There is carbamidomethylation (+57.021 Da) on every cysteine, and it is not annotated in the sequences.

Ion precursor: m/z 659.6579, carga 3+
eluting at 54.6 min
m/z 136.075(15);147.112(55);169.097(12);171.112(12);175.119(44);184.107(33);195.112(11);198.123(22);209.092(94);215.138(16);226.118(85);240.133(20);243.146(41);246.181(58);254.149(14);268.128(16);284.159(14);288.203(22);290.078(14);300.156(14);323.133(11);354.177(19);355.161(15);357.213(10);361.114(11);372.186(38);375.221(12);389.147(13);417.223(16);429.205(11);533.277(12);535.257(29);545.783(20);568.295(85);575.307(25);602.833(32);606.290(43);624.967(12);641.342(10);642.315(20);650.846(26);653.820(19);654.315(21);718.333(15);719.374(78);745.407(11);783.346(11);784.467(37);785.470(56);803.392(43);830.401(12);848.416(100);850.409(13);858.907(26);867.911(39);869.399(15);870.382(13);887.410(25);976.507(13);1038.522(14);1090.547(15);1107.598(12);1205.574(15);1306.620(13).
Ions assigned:
  147.112 y(1)
  171.112 int(GL)
  226.118 b(2)-NH3
  243.146 b(2)
  246.181 y(2)
  268.128 y(4) 2+
  290.078 int(CE)
  300.156 int(Q[+0.9840]GL)
  354.177 b(3)-H2O
  355.161 b(3)-NH3
  357.213 y(3)-H2O
  361.114 int(ACE)
  372.186 b(3)
  375.221 y(3)
  389.147 int(CEV)
  429.205 b(4)
  535.257 y(4)
  545.783 y(9) 2+
  606.290 y(5)
  653.820 y(11) 2+
  654.315 b(6)-NH3
  718.333 y(12) 2+
  719.374 y(6)
  803.392 y(14) 2+
  830.401 y(7)-H2O
  848.416 y(7)
  858.907 y(15)-H2O 2+
  867.911 y(15) 2+
  869.399 b(8)-H2O
  870.382 b(8)-NH3
  887.410 b(8)
  976.507 y(8)
  1090.547 y(9)
  1205.574 y(10)
  1306.620 y(11)
Call: NKQ[+0.9840]GLETDNKELACEVK
Certainty: confident
PTMs: deamidation on Q3 | Elemental formula: C81H137N23O32S | Intensity explained: 58% | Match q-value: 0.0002 | Protein: Myosin-10 (Myh10, Q61879) | Taxon: Mus musculus | Precursor neutral mass: 1975.952 Da | Residues the ladder does not order: N1-K2

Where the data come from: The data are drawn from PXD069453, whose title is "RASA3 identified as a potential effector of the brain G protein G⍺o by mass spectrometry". The sample derives from Mus musculus. Cleavage enzyme: trypsin. Instrument used: Q Exactive Plus.